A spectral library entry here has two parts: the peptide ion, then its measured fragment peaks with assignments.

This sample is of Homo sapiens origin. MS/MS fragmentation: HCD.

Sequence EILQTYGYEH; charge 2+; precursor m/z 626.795
110.071=7 "H immonium"
112.081=3
117.015=3
120.080=5
129.065=5
129.102=18
131.117=6
136.075=7 "Y immonium"
140.563=3
146.178=3
147.112=3
147.354=3
155.020=3
156.076=34 "y1"
175.118=5
181.239=4
192.676=3
194.063=3
197.127=26
197.143=3
199.179=29 "internal-IL-CO"
201.941=3
203.431=3
215.119=5
215.138=100 "a2"
225.123=9 "b2-H2O"
227.174=19 "internal-IL"
242.149=25 "internal-LQ"
243.133=46 "b2"
267.109=7 "y2-H2O"
284.008=9
285.117=21 "y2"
294.950=6
313.023=9
325.185=5
333.665=4
338.206=17 "b3-H2O"
356.213=7 "b3"
440.184=7 "y7-H2O++"
464.953=5
484.928=5
502.242=5
502.921=5
505.204=31 "y4"
520.267=5
563.290=22
666.327=41
668.259=37 "y5"
681.427=6
769.312=80 "y6"
778.656=5
782.351=6
879.354=8 "y7-H2O"
880.347=57 "y7-NH3"
897.365=24 "y7"
917.488=6
928.099=6
1010.451=28 "y8"
1024.488=25
Est. probability: 0.99

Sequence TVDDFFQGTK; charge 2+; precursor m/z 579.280
110.072=7
120.081=18 "F immonium"
124.039=3
128.107=5
129.102=16 "y1-H2O"
130.086=5 "y1-NH3"
147.113=10 "y1"
157.134=3
169.096=5
169.133=5
170.092=3
173.129=100 "a2"
183.150=23
187.144=5
201.124=17 "b2"
211.145=26
215.138=5
217.136=7
226.119=10
262.139=5
282.181=6
305.182=10 "y3"
310.212=18
311.210=6
314.182=11
315.164=12
332.193=24
339.203=9
355.069=3
355.209=2
356.070=6
357.068=8
373.220=33
378.130=10 "internal-DDF"
381.247=3
384.187=5
401.214=3
409.283=10
410.279=7
415.228=2 "y4-H2O"
416.217=4 "y4-NH3"
427.227=5
433.240=6 "y4"
438.270=8
480.315=6
522.362=2
546.336=3
546.835=3
555.327=3
585.280=3
654.397=9
657.363=3
691.449=5
702.361=5
703.375=5
727.381=13 "y6"
753.460=3
802.417=3
815.446=6
819.430=2
826.448=6
842.405=12 "y7"
940.421=3
957.432=68 "y8"
Est. probability: 0.99

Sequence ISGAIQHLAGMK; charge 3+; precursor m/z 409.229
101.071=15 "Q immonium"
102.055=15
104.053=33 "M immonium"
110.072=65 "H immonium"
120.081=92
129.103=100 "y1-H2O"
130.086=60 "y1-NH3"
136.076=42
143.118=20
145.061=30 "internal-SG"
147.113=81 "y1"
157.134=29
159.092=19
169.097=11
171.076=13
173.129=39 "a2"
175.119=44
186.124=18
197.128=17
201.123=27 "b2"
213.626=26
216.098=54 "internal-SGA"
233.165=29
235.108=6
242.150=22 "internal-IQ"
249.098=10
251.150=12 "internal-HL"
266.124=13 "internal-QH"
274.095=6
278.153=54 "y2"
294.181=13
298.160=6
299.139=7
301.187=22
313.192=11
335.174=23 "y3"
344.145=6
362.182=9
377.201=9
379.208=16 "internal-IQH"
383.705=15
384.198=15 "y7-NH3++"
406.212=51 "y4"
426.166=13
426.246=57
449.252=17 "y8++"
450.249=6 "internal-AIQH"
484.770=11 "y9++"
485.236=13
488.321=11
513.282=26 "y10++"
519.296=37 "y5"
554.346=7
556.244=14
556.730=10
556.797=48 "y11++"
565.735=33
594.298=11
656.355=72 "y6"
703.310=17
766.400=12
767.389=38 "y7-NH3"
784.414=46 "y7"
897.497=25 "y8"
Est. probability: 0.99

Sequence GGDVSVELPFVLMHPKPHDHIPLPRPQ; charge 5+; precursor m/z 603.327
110.072=4 "H immonium"
115.051=5 "b2"
158.093=3
159.113=23 "internal-VS-CO"
183.150=4 "internal-LP-CO"
187.108=22 "internal-VS"
211.145=3 "internal-LP"
215.140=5
217.134=8 "internal-PF-CO"
229.119=6 "internal-VE"
230.078=20 "b3"
244.130=3 "y2"
245.129=11 "internal-PF"
301.152=13 "a4"
316.151=12 "internal-SVE"
329.146=6 "b4"
344.198=10 "internal-PFV"
354.215=4 "y6++"
381.141=4
398.168=4 "b5-H2O"
457.283=7 "internal-LPFV"
470.252=4
479.581=7
497.288=17 "y4"
507.945=5
508.280=5
517.277=8
527.212=6
564.812=3
565.063=3
588.323=5 "internal-PFVLM"
626.280=5 "b7-H2O"
644.284=4 "b7"
650.339=3
653.350=5
653.855=11 "y11++"
671.374=4 "y17+++"
707.422=100 "y6"
712.354=5 "internal-PKPHDH"
718.868=8
720.391=4 "y18+++"
720.732=7 "y18+++ isotope"
725.383=9 "internal-PFVLMH"
726.888=4
727.386=5
752.749=32 "y19+++"
761.413=7
761.916=8
766.430=17 "y13++"
775.412=25
790.445=5 "y20+++"
820.510=4 "y7"
825.440=8
831.951=3
833.459=5 "y21+++"
834.960=6 "y14++"
896.474=3
900.479=4 "y15++"
957.023=5 "y16++"
957.543=9
962.507=3
1007.062=4
1093.539=3
1128.619=3 "y19++"
Est. probability: 0.99